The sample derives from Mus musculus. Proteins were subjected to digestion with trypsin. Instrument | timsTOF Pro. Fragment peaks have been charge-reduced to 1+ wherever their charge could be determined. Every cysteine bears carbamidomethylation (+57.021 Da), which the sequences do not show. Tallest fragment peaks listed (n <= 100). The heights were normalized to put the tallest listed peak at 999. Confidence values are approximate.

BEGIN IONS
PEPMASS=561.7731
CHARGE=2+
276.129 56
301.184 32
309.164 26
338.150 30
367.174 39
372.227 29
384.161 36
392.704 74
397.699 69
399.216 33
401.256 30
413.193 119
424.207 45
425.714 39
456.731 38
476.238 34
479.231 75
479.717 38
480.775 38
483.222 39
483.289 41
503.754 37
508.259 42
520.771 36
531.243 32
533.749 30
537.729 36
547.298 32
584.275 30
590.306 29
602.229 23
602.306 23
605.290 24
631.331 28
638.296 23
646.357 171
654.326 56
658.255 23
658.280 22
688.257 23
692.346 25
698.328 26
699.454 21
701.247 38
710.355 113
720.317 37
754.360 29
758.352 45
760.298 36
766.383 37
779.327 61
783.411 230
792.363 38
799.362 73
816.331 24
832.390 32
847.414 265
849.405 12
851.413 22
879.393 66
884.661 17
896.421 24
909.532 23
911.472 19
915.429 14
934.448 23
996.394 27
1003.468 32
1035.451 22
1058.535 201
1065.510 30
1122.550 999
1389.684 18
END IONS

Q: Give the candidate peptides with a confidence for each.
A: FQHYM[Oxidation]VGPK
Conf.: 0.99

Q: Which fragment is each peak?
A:
m/z 301.18: y3
m/z 547.30: y5
m/z 710.36: y6
m/z 847.41: y7
m/z 424.21: y7^2
m/z 276.13: b2
m/z 413.19: b3
m/z 879.39: b7
m/z 646.36: y6-CH4SO
m/z 783.41: y7-CH4SO
m/z 911.47: y8-CH4SO
m/z 479.72: b8-H2O^2

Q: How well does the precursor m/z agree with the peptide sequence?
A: Expected m/z 561.7737; deviation -1.0 ppm.